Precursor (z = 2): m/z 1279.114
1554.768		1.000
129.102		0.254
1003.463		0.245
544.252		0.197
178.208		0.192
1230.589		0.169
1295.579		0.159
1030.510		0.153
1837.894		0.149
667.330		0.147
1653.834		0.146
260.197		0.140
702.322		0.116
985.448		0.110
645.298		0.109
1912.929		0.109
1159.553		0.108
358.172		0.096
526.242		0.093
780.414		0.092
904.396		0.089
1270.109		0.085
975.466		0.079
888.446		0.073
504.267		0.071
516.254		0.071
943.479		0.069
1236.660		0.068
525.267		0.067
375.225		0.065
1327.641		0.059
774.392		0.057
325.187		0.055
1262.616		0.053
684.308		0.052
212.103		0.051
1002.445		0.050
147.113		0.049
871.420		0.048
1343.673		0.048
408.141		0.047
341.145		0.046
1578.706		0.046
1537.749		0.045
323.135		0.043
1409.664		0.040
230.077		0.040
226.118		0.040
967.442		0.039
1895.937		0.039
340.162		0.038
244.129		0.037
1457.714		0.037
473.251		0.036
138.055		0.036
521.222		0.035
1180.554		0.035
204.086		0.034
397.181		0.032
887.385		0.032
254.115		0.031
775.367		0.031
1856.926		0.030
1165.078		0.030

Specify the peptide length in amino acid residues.
Peptide length = 21 residues.

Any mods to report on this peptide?
Yes, the peptide bears oxidation on W7.

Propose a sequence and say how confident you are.
NDKWTGW[Oxidation]VPNIAESYLYEDIK, probability 99%

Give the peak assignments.
147.11: y1+, 260.20: y2+, 375.23: y3+, 504.27: y4+, 667.33: y5+, 780.41: y6+, 943.48: y7+, 1030.51: y8+, 1159.55: y9+, 1230.59: y10+, 1343.67: y11+, 1457.71: y12+, 1554.77: y13+, 1653.83: y14+, 1912.93: y16+, 230.08: b2+, 358.17: b3+, 544.25: b4+, 645.30: b5+, 702.32: b6+, 904.40: b7+, 1003.46: b8+, 1327.64: b11+, 129.10: y1-H2O+, 1537.75: y13-NH3+, 1837.89: y15-H2O+, 340.16: b3-H2O+, 341.15: b3-NH3+, 526.24: b4-H2O+, 684.31: b6-H2O+, 985.45: b8-H2O+, 516.25: a4+, 975.47: a8+, 1270.11: prec-H2O++, 212.10: internal-PN, 244.13: internal-DK, 325.19: internal-PNI, 408.14: internal-YED, 473.25: internal-KWTG, 521.22: internal-LYED, 525.27: internal-PNIAE

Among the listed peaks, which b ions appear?
b2, b3, b4, b5, b6, b7, b8 and b11.

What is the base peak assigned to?
m/z: 1554.768 | Ion: y13+ | Description: the last 13 residues (PNIAESYLYEDIK), charge 1+

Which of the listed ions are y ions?
y1, y2, y3, y4, y5, y6, y7, y8, y9, y10, y11, y12, y13, y14 and y16.